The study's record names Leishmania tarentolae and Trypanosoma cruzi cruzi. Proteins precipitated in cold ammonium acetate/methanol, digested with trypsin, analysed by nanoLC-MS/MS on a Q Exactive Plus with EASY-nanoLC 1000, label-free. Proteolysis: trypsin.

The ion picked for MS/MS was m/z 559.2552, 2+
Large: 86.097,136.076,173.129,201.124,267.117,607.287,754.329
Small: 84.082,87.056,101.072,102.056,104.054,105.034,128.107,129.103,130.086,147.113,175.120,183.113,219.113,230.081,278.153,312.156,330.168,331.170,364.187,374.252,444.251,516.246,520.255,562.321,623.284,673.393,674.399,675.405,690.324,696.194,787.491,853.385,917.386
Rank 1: SLYM[Oxidation]SGGQMK - secure, 99%
Modifications: oxidation on M4
Calculated monoisotopic mass: 1116.4944 Da
Error: +1.3 ppm
Share of listed intensity explained: 73%
Bonds covered: 6 of 9
Protein: Pyruvate dehydrogenase E1 component subunit beta (LtaPh_2518000, A0A640KP99)
Location: 122-131
Species: Leishmania tarentolae
Precursor neutral mass: 1116.496 Da
Order not shown by the fragments: S1-L2, G6-Q8
Labelled peaks:
immonium K-NH3	84.082
immonium L/I	86.097
immonium Q	101.072
immonium M	104.054
y1-H2O	129.103
y1-NH3	130.086
immonium Y	136.076
y1	147.113
a2	173.129
b2-H2O	183.113
b2	201.124
y2	278.153
b3	364.187
y5	520.255
y6	607.287
y7-CH4SO	690.324
y7	754.329
y8-CH4SO	853.385
y8	917.386